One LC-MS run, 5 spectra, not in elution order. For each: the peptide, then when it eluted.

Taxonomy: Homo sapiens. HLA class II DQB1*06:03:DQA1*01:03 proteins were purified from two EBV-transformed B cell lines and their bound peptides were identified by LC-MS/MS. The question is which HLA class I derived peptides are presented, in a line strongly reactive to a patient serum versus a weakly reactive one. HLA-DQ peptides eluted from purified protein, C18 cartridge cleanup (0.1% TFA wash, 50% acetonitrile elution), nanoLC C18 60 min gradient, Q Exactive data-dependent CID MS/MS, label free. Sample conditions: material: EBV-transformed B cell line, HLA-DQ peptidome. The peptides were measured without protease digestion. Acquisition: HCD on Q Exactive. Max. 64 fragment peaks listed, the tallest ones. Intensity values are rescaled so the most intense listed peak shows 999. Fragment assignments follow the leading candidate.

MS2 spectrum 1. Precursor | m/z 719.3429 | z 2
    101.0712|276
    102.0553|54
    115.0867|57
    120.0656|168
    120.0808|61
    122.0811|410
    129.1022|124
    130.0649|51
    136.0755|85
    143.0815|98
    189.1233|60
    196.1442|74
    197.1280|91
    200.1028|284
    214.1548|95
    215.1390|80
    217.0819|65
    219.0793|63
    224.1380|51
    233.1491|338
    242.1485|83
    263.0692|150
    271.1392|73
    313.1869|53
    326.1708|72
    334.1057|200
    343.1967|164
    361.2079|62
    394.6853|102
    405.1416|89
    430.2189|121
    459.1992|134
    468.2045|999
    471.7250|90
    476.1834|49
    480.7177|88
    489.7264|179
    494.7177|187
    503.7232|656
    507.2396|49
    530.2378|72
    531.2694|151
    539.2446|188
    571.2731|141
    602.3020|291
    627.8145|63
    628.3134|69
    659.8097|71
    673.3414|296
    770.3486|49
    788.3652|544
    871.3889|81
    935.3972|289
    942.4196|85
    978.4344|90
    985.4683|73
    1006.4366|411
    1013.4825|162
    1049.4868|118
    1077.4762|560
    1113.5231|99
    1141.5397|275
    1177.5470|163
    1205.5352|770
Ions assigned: {"y1 +T": 120.0656, "y2 +I": 233.1491, "y3 +Q": 361.2079, "b3 +RSW": 430.2189, "b4 +T": 531.2694, "b5 +A": 602.3020, "b6 +A": 673.3414, "b7 +D": 788.3652, "b7²⁺": 394.6853, "b8 +M(+15.99)": 935.3972, "b8²⁺": 468.2045, "b9 +A": 1006.4366, "b9²⁺": 503.7232, "b10 +A": 1077.4762, "b10²⁺": 539.2446, "b11 +Q": 1205.5352, "b12²⁺ +I": 659.8097, "y1-H2O": 102.0553, "y2-H2O": 215.1390, "y3-H2O": 343.1967, "b7-H2O": 770.3486, "b8-H2O²⁺": 459.1992, "b9-H2O²⁺": 494.7177, "b10-CH4SO": 1013.4825, "b10-H2O²⁺": 530.2378, "b11-CH4SO": 1141.5397, "a10": 1049.4868, "a11": 1177.5470, "AA-CO internal": 115.0867, "AA internal": 143.0815, "AQ internal": 200.1028, "QI-CO internal": 214.1548, "M(+15.99)A internal": 219.0793, "QI internal": 242.1485, "DM(+15.99) internal": 263.0692, "AAQ internal": 271.1392, "AQI internal": 313.1869, "ADM(+15.99) internal": 334.1057, "AADM(+15.99) internal": 405.1416, "immonium Q": 101.0712}
Best candidate: RSWTAADM(+15.99)AAQIT (confidence 99%)
RT (min): 48.4

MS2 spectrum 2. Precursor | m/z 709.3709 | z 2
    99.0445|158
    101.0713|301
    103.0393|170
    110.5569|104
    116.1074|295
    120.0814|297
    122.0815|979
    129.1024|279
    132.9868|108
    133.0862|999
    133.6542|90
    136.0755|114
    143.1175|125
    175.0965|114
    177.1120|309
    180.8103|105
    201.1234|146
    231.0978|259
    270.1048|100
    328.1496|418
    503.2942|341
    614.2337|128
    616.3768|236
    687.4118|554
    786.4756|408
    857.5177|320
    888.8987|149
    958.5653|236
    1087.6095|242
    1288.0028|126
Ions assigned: {"y5": 503.2942, "y6 +I": 616.3768, "y7 +A": 687.4118, "y8 +V": 786.4756, "y9 +A": 857.5177, "y10 +T": 958.5653, "y11 +E": 1087.6095, "b6-H2O": 614.2337, "immonium Q": 101.0713}
Best candidate: DSQETAVAIASRLG (confidence 99%)
RT (min): 58.0

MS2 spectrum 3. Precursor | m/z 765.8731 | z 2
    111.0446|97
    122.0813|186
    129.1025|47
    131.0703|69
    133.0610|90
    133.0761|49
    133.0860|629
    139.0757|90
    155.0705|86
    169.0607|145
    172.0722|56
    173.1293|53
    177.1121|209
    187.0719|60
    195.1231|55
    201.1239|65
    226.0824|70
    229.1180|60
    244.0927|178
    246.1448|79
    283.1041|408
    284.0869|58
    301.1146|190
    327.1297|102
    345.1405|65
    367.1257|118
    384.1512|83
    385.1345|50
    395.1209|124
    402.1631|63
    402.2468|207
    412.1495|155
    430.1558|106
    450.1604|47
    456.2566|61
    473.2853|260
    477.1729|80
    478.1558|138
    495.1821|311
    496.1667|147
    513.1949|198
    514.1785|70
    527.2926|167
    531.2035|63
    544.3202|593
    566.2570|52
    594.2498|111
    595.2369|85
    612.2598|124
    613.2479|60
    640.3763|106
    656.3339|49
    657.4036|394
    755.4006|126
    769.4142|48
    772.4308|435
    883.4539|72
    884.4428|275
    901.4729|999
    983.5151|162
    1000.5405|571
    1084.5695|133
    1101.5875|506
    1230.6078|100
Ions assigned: {"y1 +N": 133.0610, "y2 +L": 246.1448, "y3 +R": 402.2468, "y4 +A": 473.2853, "y5 +A": 544.3202, "y6 +I": 657.4036, "y7 +D": 772.4308, "y8 +E": 901.4729, "y9 +V": 1000.5405, "y10 +T": 1101.5875, "b2 +EG": 187.0719, "b3 +N": 301.1146, "b4 +E": 430.1558, "b5 +T": 531.2035, "y2-NH3": 229.1180, "y4-NH3": 456.2566, "y5-NH3": 527.2926, "y6-NH3": 640.3763, "y7-NH3": 755.4006, "y8-H2O": 883.4539, "y8-NH3": 884.4428, "y9-NH3": 983.5151, "y10-NH3": 1084.5695, "b2-H2O": 169.0607, "b3-H2O": 283.1041, "b3-NH3": 284.0869, "b4-H2O": 412.1495, "b5-H2O": 513.1949, "b5-NH3": 514.1785, "b6-H2O": 612.2598, "b6-NH3": 613.2479, "a4": 402.1631, "GN internal": 172.0722, "TV-CO internal": 173.1293, "TV internal": 201.1239, "NE-H2O internal": 226.0824, "NE internal": 244.0927, "NET-H2O internal": 327.1297, "NET internal": 345.1405}
Best candidate: EGNETVEDIAARLN (confidence 99%)
RT (min): 57.3

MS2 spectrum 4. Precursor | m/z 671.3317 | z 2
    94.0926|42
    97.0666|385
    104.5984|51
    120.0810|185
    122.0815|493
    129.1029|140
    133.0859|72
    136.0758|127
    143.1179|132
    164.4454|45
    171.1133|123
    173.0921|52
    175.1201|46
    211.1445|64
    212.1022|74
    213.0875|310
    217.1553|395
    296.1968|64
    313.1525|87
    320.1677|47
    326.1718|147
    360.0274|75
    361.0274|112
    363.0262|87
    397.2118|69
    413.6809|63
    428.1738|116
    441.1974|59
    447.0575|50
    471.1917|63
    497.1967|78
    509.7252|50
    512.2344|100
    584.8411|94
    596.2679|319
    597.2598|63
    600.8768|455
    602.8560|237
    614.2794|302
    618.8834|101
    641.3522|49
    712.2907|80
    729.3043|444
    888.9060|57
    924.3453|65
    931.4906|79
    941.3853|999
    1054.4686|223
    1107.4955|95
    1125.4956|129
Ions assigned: {"y2 +VV": 217.1553, "b2 +DP": 213.0875, "b4 +NT": 428.1738, "b6 +SV": 614.2794, "b7 +D": 729.3043, "b9 +PD": 941.3853, "b10 +L": 1054.4686, "b11 +A": 1125.4956, "b5-H2O": 497.1967, "b6-H2O": 596.2679, "b6-NH3": 597.2598, "b11-H2O": 1107.4955, "AV-CO internal": 143.1179, "AV internal": 171.1133, "PN internal": 212.1022, "PNT internal": 313.1525, "PDL internal": 326.1718, "DPDL internal": 441.1974}
Best candidate: DPNTSVDPDLAVV (confidence 98%)
RT (min): 59.2

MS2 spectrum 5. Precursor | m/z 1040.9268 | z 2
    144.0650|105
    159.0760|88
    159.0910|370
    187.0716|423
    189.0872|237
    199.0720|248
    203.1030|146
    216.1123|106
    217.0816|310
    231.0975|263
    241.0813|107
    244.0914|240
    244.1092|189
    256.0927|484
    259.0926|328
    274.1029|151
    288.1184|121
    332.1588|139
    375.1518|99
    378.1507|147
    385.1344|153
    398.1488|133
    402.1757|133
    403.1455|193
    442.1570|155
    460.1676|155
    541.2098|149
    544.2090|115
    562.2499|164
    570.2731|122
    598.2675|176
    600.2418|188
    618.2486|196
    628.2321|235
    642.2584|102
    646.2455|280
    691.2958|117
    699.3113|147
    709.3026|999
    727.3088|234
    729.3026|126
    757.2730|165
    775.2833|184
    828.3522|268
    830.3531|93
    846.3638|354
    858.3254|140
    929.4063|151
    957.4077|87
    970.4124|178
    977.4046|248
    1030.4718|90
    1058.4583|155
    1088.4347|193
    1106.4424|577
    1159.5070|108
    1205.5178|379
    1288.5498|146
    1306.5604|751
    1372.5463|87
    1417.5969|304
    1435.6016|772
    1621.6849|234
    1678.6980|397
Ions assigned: {"y3 +TEE": 378.1507, "y4 +Y": 541.2098, "y6 +PA": 709.3026, "y7 +H": 846.3638, "y8 +M": 977.4046, "y9 +E": 1106.4424, "y10 +V": 1205.5178, "y11 +T": 1306.5604, "y12 +E": 1435.6016, "y13 +W": 1621.6849, "y14 +G": 1678.6980, "b2 +DT": 217.0816, "b3 +G": 274.1029, "b4 +E": 403.1455, "b5 +G": 460.1676, "b6 +W": 646.2455, "b7 +E": 775.2833, "b12": 1372.5463, "y2-H2O": 259.0926, "y6-H2O": 691.2958, "y7-H2O": 828.3522, "y9-H2O": 1088.4347, "y11-H2O": 1288.5498, "y12-H2O": 1417.5969, "b2-H2O": 199.0720, "b3-H2O": 256.0927, "b4-H2O": 385.1344, "b5-H2O": 442.1570, "b6-H2O": 628.2321, "b7-H2O": 757.2730, "b8-H2O": 858.3254, "a2": 189.0872, "a4": 375.1518, "a6": 618.2486, "TG internal": 159.0760, "GE internal": 187.0716, "ET-CO internal": 203.1030, "GW-CO internal": 216.1123, "ET internal": 231.0975, "GEG internal": 244.0914, "GW internal": 244.1092, "TGE internal": 288.1184, "PAY internal": 332.1588, "EMH internal": 398.1488, "PAYTE internal": 562.2499, "immonium W": 159.0910}
Best candidate: DTGEGWETVEMHPAYTEE (confidence 99%)
RT (min): 69.5